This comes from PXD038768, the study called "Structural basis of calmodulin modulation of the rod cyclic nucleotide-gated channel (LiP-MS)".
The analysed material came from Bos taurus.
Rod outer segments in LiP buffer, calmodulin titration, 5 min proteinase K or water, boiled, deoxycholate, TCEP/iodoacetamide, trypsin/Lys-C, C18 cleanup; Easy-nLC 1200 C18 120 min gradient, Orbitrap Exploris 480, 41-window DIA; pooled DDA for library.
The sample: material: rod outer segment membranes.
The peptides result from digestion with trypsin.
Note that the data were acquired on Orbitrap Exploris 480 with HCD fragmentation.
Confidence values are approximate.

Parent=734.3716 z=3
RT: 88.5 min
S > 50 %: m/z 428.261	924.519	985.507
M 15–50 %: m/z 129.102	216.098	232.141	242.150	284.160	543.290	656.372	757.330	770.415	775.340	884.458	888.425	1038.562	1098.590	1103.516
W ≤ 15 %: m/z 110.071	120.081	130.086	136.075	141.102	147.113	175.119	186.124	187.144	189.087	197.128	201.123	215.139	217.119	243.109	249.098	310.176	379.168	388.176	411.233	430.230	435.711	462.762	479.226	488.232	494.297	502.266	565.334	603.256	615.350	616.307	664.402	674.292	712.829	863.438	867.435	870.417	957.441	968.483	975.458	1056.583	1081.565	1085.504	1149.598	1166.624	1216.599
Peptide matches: {"(+57.02)-KAC(+57.02)ADATLSQITNNIDPVGR": "about even, 45%", "KAC(+57.02)AD(+57.02)ATLSQITNNIDPVGR": "less likely, 25%", "K(+57.02)AC(+57.02)ADATLSQITNNIDPVGR": "less likely, 15%", "anything else": "less likely, 15%"}
The fragments leave the site open.
Peaks accounted for for the leading candidate: b2-H2O^2+ 120.081, y1 175.119, b1 186.124, int(TL-CO) 187.144, int(PV) 197.128, int(LS) 201.123, int(TL) 215.139, int(SQ) 216.098, y2 232.141, int(QI) 242.150, b7-H2O^2+ 379.168, b7^2+ 388.176, y4-NH3 411.233, y4 428.261, int(TLSQ) 430.230, b8-H2O^2+ 435.711, b9-H2O^2+ 479.226, b4 488.232, y5 543.290, b5 603.256, y6 656.372, b6 674.292, b7-H2O 757.330, y7 770.415, b7 775.340, y8-NH3 867.435, b8-H2O 870.417, y8 884.458, b8 888.425, b9-H2O 957.441, y9-NH3 968.483, b9 975.458, y9 985.507, y10-NH3 1081.565, b10-H2O 1085.504, y10 1098.590, b10 1103.516, b11 1216.599